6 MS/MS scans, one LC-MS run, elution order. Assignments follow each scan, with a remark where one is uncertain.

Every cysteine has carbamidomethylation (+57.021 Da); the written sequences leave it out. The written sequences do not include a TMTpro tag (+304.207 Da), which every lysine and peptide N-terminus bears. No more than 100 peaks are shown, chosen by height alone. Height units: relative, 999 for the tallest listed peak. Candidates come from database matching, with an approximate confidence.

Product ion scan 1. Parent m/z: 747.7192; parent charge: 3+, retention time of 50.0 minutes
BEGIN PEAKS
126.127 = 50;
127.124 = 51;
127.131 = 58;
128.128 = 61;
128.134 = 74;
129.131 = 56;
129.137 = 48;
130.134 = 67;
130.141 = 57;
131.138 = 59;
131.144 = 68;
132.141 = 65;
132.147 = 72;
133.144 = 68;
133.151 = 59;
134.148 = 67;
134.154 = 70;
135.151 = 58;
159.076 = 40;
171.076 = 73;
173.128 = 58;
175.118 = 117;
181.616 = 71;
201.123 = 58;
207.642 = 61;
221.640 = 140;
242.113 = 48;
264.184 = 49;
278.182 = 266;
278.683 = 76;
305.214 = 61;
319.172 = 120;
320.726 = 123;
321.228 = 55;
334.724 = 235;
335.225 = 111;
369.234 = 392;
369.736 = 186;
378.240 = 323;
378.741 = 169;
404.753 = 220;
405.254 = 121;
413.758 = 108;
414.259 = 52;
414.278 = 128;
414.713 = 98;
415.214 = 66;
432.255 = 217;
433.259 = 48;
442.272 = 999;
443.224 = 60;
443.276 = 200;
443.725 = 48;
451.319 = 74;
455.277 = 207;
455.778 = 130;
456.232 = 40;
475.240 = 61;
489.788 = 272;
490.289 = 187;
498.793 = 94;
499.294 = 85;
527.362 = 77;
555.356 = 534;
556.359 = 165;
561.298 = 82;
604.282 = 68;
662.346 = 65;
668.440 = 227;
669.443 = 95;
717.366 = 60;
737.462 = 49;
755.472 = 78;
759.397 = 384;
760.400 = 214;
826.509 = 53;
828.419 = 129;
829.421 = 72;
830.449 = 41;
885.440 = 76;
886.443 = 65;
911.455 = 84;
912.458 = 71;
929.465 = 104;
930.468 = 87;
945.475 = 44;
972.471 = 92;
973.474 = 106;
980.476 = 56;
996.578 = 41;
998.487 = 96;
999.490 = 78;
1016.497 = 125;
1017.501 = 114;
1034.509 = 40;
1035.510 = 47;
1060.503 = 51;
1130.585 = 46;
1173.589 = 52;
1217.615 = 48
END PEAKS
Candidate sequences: {"HIISATSLSTS[+79.9663]PTELGSR": "near certain, 98%"}
Modifications: phosphorylation on S11; Taxon: Homo sapiens
What each peak is: 442.272 b1 | 555.356 b2 | 369.234 b4-H2O^2+ | 759.397 y7 | 378.240 b4^2+ | 278.182 b2^2+ | 334.724 b3^2+ | 668.440 b3 | 404.753 b5-H2O^2+ | 432.255 y4 | 760.400 y7 iso1 | 455.277 b6-H2O^2+ | 443.276 b1 iso1 | 369.736 b4-H2O^2+ iso1 | 378.741 b4^2+ iso1 | 556.359 b2 iso1 | 221.640 b1^2+ | 455.778 b6-H2O^2+ iso1 | 828.419 y8-H3PO4 | 414.278 a1 | 1016.497 y10-H3PO4 | 405.254 b5-H2O^2+ iso1 | 319.172 y3 | 175.118 y1 | 1017.501 y10-H3PO4 iso1 | 335.225 b3^2+ iso1 | 413.758 b5^2+ | 929.465 y9-H3PO4 | 414.713 y8-H3PO4^2+ | 669.443 b3 iso1 | 498.793 b7-H2O^2+ | 930.468 y9-H3PO4 iso1 | 499.294 b7-H2O^2+ iso1 | 561.298 y5 | 755.472 b4 | 527.362 a2 | 278.683 b2^2+ iso1 | 128.134 tag reporter | 829.421 y8-H3PO4 iso1 | 132.147 tag reporter | 134.154 tag reporter | 133.144 tag reporter | 131.144 tag reporter | 134.148 tag reporter | 130.134 tag reporter | 415.214 y8-H3PO4^2+ iso1 | 662.346 y6 | 132.141 tag reporter | 128.128 tag reporter | 305.214 tag ion | 133.151 tag reporter | 131.138 tag reporter | 201.123 internal-IS | 173.128 internal-IS-CO | 135.151 tag reporter | 127.131 tag reporter | 130.141 tag reporter | 129.131 tag reporter | 826.509 b5 | 414.259 b5^2+ iso1 | 127.124 tag reporter | 126.127 tag reporter | 737.462 b4-H2O | 129.137 tag reporter | 433.259 y4 iso1 | 996.578 b7-H2O | 159.076 internal-SA

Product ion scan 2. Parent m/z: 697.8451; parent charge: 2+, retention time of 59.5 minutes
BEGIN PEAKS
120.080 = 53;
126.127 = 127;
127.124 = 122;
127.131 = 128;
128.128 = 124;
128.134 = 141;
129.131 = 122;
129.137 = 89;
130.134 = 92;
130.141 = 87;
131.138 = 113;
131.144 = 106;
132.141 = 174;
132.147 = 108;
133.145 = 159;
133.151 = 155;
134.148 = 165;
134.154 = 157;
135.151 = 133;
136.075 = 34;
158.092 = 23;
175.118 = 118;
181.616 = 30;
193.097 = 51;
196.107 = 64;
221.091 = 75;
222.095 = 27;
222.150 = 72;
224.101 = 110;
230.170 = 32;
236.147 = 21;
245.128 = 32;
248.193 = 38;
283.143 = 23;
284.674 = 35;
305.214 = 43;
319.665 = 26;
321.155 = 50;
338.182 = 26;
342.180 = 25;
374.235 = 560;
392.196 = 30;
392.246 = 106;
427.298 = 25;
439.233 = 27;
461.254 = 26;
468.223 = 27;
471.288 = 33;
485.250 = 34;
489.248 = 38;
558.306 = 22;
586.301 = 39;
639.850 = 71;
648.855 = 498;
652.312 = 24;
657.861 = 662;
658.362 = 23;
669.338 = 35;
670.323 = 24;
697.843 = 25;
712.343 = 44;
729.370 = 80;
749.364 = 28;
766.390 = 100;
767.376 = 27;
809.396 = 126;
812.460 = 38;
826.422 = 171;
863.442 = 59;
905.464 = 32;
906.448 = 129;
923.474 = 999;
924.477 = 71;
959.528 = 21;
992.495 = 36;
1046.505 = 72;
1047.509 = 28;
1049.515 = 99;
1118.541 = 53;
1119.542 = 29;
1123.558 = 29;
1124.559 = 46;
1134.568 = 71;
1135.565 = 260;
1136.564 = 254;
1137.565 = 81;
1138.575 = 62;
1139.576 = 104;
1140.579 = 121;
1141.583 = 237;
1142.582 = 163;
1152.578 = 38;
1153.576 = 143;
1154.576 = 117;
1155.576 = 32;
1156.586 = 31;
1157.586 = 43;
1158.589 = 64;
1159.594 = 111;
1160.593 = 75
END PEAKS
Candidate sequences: {"S[+79.9663]PPPFFYR": "near certain, 99%"}
Modifications: phosphorylation on S1; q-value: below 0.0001; Taxon: Homo sapiens
What each peak is: 923.474 y7 | 648.855 prec-H3PO4^2+ | 132.141 tag reporter | 826.422 y6 | 134.148 tag reporter | 133.145 tag reporter | 134.154 tag reporter | 133.151 tag reporter | 128.134 tag reporter | 135.151 tag reporter | 906.448 y7-NH3 | 127.131 tag reporter | 126.127 tag reporter | 809.396 y6-NH3 | 128.128 tag reporter | 129.131 tag reporter | 127.124 tag reporter | 175.118 y1 | 131.138 tag reporter | 132.147 tag reporter | 131.144 tag reporter | 130.134 tag reporter | 129.137 tag reporter | 130.141 tag reporter | 729.370 y5 | 924.477 y7 iso1 | 120.080 imm. F | 321.155 y2-NH3 | 712.343 y5-NH3 | 305.214 tag ion | 586.301 internal-PPPFF | 489.248 internal-PPFF | 812.460 b5-H3PO4 | 485.250 y3 | 136.075 imm. Y | 471.288 b2-H3PO4 | 392.196 internal-PFF | 749.364 internal-PPPFFY | 439.233 internal-PPPF | 468.223 y3-NH3 | 338.182 y2 | 342.180 internal-PPF | 697.843 prec^2+ | 652.312 internal-PPFFY | 158.092 y1-NH3 | 959.528 b6-H3PO4

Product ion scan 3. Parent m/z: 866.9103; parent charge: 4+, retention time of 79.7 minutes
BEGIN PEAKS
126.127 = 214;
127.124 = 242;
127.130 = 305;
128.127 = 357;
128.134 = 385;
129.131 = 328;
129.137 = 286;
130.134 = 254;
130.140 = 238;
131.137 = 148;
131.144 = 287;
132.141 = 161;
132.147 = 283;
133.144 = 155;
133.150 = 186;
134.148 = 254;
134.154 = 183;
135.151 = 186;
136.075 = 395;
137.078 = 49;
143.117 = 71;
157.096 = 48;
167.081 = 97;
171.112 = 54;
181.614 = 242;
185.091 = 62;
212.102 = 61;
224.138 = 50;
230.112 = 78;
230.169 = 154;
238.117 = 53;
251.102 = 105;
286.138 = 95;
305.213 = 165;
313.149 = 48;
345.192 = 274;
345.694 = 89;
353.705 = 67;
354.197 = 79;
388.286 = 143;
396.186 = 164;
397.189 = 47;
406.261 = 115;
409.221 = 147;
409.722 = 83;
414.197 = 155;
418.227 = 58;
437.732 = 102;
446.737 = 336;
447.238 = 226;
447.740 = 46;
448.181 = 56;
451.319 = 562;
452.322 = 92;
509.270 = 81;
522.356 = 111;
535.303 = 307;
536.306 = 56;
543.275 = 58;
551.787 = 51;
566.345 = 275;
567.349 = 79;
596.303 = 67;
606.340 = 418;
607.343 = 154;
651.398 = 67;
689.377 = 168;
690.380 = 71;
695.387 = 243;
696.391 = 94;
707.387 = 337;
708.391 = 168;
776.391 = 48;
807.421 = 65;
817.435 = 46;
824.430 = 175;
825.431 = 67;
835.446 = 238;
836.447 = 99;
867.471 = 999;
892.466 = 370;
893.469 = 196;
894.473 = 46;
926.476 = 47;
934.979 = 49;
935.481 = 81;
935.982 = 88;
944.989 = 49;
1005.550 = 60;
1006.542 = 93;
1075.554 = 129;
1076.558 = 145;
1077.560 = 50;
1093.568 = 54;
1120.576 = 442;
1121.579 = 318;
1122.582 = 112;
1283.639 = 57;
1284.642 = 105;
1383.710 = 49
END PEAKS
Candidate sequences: {"TEATQGLDYVPSAGTIS[+79.9663]PTSS[+79.9663]LEEDK": "toss-up, 60%", "TEATQGLDYVPS[+79.9663]AGTISPTSS[+79.9663]LEEDK": "long shot, 10%", "TEATQGLDYVPSAGTIS[+79.9663]PTS[+79.9663]SLEEDK": "long shot, 10%", "TEATQGLDYVPSAGT[+79.9663]ISPTSS[+79.9663]LEEDK": "long shot, 5%"}
The doubt is over which residue is modified.
Taxon: Homo sapiens
What each peak is (best match): 451.319 y1 | 1120.576 b8 | 606.340 b3 | 136.075 imm. Y | 128.134 tag reporter | 892.466 b6 | 128.127 tag reporter | 707.387 b4 | 129.131 tag reporter | 1121.579 b8 iso1 | 535.303 b2 | 127.130 tag reporter | 131.144 tag reporter | 129.137 tag reporter | 132.147 tag reporter | 566.345 y2 | 130.134 tag reporter | 134.148 tag reporter | 695.387 y3 | 127.124 tag reporter | 130.140 tag reporter | 835.446 b5 | 126.127 tag reporter | 893.469 b6 iso1 | 133.150 tag reporter | 135.151 tag reporter | 134.154 tag reporter | 824.430 y4 | 708.391 b4 iso1 | 689.377 b4-H2O | 305.213 tag ion | 132.141 tag reporter | 133.144 tag reporter | 414.197 internal-QGLD | 607.343 b3 iso1 | 131.137 tag reporter | 406.261 b1 | 1122.582 b8 iso2 | 836.447 b5 iso1 | 167.081 internal-PS-H2O | 286.138 internal-GLD | 696.391 y3 iso1 | 1006.542 y6-H3PO4 | 452.322 y1 iso1 | 567.349 y2 iso1 | 230.112 internal-TQ | 690.380 b4-H2O iso1 | 143.117 internal-GL-CO | 825.431 y4 iso1 | 185.091 internal-PS | 212.102 internal-TQ-H2O | 1005.550 b7 | 1283.639 b9 | 536.306 b2 iso1 | 1093.568 y7-H3PO4 | 171.112 internal-GL | 137.078 imm. Y iso1 | 313.149 internal-PSAG | 157.096 internal-PS-CO | 894.473 b6 iso2 | 817.435 b5-H2O

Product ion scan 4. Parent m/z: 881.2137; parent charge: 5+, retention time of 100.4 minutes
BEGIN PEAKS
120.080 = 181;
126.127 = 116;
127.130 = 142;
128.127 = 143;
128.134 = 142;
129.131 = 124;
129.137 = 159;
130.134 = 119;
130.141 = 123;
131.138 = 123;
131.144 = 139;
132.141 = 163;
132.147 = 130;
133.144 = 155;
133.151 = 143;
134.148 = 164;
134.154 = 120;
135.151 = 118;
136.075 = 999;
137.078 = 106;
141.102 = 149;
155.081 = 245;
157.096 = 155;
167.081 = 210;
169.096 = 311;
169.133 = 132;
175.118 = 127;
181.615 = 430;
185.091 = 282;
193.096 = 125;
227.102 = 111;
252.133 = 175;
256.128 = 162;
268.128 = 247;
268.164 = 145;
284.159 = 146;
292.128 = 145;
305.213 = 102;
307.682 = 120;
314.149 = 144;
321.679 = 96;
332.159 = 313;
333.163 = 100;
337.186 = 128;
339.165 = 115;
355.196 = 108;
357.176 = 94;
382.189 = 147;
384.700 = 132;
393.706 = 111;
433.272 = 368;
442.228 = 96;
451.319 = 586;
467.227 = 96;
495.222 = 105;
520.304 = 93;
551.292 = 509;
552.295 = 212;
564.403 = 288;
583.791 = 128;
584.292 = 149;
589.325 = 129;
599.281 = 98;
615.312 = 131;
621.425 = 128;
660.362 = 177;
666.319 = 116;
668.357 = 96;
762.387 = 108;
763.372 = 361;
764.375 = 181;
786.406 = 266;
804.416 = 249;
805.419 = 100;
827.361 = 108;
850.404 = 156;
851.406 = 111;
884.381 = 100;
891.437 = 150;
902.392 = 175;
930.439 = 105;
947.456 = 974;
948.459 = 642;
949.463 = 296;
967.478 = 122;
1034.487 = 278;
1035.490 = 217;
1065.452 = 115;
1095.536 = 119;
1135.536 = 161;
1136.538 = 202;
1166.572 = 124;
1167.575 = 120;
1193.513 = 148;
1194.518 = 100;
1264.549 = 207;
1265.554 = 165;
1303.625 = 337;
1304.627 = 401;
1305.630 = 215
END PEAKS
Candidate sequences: {"QSS[+79.9663]ASGYQAPSTPSFPVSPAYYPGLSSPATSPSPDSAAFR": "very likely, 85%"}
Modifications: phosphorylation on S3; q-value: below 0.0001; Taxon: Homo sapiens
What each peak is: 136.075 imm. Y | 947.456 y9 | 948.459 y9 iso1 | 551.292 y5 | 1304.627 y13 iso1 | 433.272 b1 | 763.372 y7 | 1303.625 y13 | 332.159 internal-PSF | 169.096 internal-AP | 949.463 y9 iso2 | 185.091 internal-PS | 1034.487 y10 | 804.416 b6-H3PO4 | 155.081 internal-PG | 1035.490 y10 iso1 | 1305.630 y13 iso2 | 552.295 y5 iso1 | 167.081 internal-PS-H2O | 1264.549 b9 | 1136.538 y11 iso1 | 120.080 imm. F | 764.375 y7 iso1 | 660.362 b4-H3PO4 | 902.392 b6 | 1265.554 b9 iso1 | 134.148 tag reporter | 132.141 tag reporter | 256.128 internal-APS | 1135.536 y11 | 129.137 tag reporter | 850.404 y8 | 157.096 internal-PS-CO | 133.144 tag reporter | 141.102 internal-AP-CO | 1193.513 b8 | 382.189 y7^2+ | 284.159 internal-PVS | 268.164 internal-PGL | 292.128 internal-YQ | 314.149 internal-PSF-H2O | 128.127 tag reporter | 133.151 tag reporter | 128.134 tag reporter | 127.130 tag reporter | 131.144 tag reporter | 615.312 internal-PSFPVS | 132.147 tag reporter | 589.325 b3-H3PO4 | 175.118 y1 | 129.131 tag reporter | 1166.572 b9-H3PO4 | 131.138 tag reporter | 130.141 tag reporter | 967.478 b7-H3PO4 | 134.154 tag reporter | 1167.575 b9-H3PO4 iso1 | 130.134 tag reporter | 1095.536 b8-H3PO4 | 135.151 tag reporter | 126.127 tag reporter | 666.319 y6 | 1065.452 b7 | 851.406 y8 iso1 | 827.361 b5-H2O | 355.196 internal-VSPA | 137.078 imm. Y iso1 | 495.222 internal-PAYY | 305.213 tag ion | 884.381 b6-H2O | 1194.518 b8 iso1 | 333.163 internal-PSF iso1 | 805.419 b6-H3PO4 iso1 | 442.228 internal-PGLSS | 357.176 internal-APST | 520.304 b2

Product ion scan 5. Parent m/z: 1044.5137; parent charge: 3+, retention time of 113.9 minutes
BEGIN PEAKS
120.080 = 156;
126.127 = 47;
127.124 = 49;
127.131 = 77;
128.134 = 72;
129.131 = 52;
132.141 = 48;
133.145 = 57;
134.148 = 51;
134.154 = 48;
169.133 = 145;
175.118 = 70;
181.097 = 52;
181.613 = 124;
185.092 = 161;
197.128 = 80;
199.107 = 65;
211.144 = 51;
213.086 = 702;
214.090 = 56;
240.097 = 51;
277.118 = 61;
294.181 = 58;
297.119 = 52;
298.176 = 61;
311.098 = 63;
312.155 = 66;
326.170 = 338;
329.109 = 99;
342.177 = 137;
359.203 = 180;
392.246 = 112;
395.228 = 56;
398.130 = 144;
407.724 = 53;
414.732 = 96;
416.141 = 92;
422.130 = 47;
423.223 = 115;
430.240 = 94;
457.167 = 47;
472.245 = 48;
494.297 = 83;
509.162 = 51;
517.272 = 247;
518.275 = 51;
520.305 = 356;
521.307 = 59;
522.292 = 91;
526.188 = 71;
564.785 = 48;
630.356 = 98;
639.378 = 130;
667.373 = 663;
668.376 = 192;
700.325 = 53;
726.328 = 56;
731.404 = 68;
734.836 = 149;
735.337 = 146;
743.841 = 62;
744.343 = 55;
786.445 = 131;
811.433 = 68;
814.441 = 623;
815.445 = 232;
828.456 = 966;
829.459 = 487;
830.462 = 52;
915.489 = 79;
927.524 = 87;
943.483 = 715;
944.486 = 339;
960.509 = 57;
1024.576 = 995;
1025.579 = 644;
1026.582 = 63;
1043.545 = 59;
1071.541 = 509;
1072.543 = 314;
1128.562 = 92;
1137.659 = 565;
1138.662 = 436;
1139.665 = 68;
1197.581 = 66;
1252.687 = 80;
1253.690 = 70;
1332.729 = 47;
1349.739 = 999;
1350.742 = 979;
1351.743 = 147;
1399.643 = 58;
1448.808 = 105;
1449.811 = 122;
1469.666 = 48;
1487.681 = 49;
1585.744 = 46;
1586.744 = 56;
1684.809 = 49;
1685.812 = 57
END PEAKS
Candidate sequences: {"SQFFEQGS[+79.9663]SDSVVPDLPVPTISAPSR": "toss-up, 60%", "SQFFEQGSS[+79.9663]DSVVPDLPVPTISAPSR": "long shot, 35%"}
The doubt is over which residue is modified.
Taxon: Homo sapiens
What each peak is (best match): 1349.739 y13 | 1024.576 y10 | 1350.742 y13 iso1 | 828.456 y8 | 943.483 b5 | 213.086 internal-PD | 667.373 b3 | 1025.579 y10 iso1 | 814.441 b4 | 1137.659 y11 | 1071.541 b6 | 829.459 y8 iso1 | 1138.662 y11 iso1 | 520.305 b2 | 944.486 b5 iso1 | 326.170 internal-PDL | 1072.543 b6 iso1 | 517.272 y5 | 815.445 b4 iso1 | 668.376 b3 iso1 | 359.203 y3 | 185.092 internal-PS | 120.080 imm. F | 1351.743 y13 iso2 | 169.133 internal-VP-CO | 342.177 y3-NH3 | 786.445 a4 | 639.378 a3 | 1449.811 y14 iso1 | 423.223 internal-PDLP | 392.246 b1 | 1448.808 y14 | 630.356 y6 | 414.732 y8^2+ | 430.240 y4 | 1128.562 b7 | 522.292 internal-PDLPV | 927.524 y9 | 197.128 internal-VP | 1252.687 y12 | 915.489 a5 | 127.131 tag reporter | 128.134 tag reporter | 1253.690 y12 iso1 | 175.118 y1 | 1139.665 y11 iso2 | 811.433 y8-NH3 | 731.404 y7 | 1197.581 b8-H3PO4 | 312.155 internal-VPD | 199.107 internal-PT | 1026.582 y10 iso2 | 298.176 internal-VPT | 277.118 internal-FE | 521.307 b2 iso1 | 1043.545 a6 | 294.181 internal-PVP | 1399.643 b10-H3PO4 | 133.145 tag reporter | 1685.812 b13-H3PO4 iso1 | 395.228 internal-PVPT | 214.090 internal-PD iso1 | 1586.744 b12-H3PO4 iso1 | 830.462 y8 iso2 | 181.097 internal-PT-H2O | 129.131 tag reporter | 134.148 tag reporter | 518.275 y5 iso1 | 211.144 internal-LP | 1684.809 b13-H3PO4 | 127.124 tag reporter | 132.141 tag reporter | 134.154 tag reporter | 126.127 tag reporter | 1585.744 b12-H3PO4

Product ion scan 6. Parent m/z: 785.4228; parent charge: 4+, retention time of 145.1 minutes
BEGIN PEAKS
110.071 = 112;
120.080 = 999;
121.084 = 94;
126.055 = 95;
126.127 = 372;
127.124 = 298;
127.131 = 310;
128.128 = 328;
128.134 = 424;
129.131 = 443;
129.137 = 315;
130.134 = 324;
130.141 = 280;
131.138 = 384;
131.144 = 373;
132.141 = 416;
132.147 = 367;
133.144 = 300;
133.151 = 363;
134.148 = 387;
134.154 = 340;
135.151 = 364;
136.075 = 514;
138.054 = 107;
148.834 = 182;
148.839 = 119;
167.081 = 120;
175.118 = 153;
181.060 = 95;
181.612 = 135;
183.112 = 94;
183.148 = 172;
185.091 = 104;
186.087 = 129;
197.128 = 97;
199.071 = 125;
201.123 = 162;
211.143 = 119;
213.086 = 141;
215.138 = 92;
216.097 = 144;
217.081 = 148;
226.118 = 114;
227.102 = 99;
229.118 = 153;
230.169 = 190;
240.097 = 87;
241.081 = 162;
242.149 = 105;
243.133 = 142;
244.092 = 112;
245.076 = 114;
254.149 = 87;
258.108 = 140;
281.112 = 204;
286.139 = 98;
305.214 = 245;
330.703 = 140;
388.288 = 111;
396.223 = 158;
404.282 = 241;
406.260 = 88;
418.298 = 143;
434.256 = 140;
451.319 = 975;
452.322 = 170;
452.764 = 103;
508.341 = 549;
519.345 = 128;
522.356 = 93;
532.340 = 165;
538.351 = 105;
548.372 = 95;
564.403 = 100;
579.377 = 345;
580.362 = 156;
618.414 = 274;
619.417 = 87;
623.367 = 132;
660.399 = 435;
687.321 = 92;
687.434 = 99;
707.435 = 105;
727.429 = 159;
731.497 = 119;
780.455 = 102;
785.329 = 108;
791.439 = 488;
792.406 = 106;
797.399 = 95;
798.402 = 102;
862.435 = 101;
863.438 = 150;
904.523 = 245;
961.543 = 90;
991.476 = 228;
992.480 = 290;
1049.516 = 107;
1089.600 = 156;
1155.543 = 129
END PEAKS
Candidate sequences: {"VQQMIGQIDGLISQLEMDQQAGK": "near certain, 99%"}
Modifications: only the fixed ones; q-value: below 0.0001; Taxon: Homo sapiens
What each peak is: 451.319 y1 | 508.341 y2 | 791.439 b4 | 129.131 tag reporter | 660.399 b3 | 128.134 tag reporter | 132.141 tag reporter | 134.148 tag reporter | 131.138 tag reporter | 131.144 tag reporter | 126.127 tag reporter | 132.147 tag reporter | 135.151 tag reporter | 133.151 tag reporter | 579.377 y3 | 134.154 tag reporter | 128.128 tag reporter | 130.134 tag reporter | 129.137 tag reporter | 127.131 tag reporter | 133.144 tag reporter | 127.124 tag reporter | 130.141 tag reporter | 305.214 tag ion | 904.523 b5 | 404.282 b1 | 452.322 y1 iso1 | 532.340 b2 | 1089.600 b7 | 707.435 y4 | 286.139 internal-IDG | 961.543 b6

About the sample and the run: The biological source of the sample is Homo sapiens. Experimental condition: strain: RPE1; material: cells; tmt mix: wild type and Cdh1 mutant, barasertib and untreated. The protease used was trypsin. Fragmentation by HCD; spectra measured on Orbitrap Eclipse.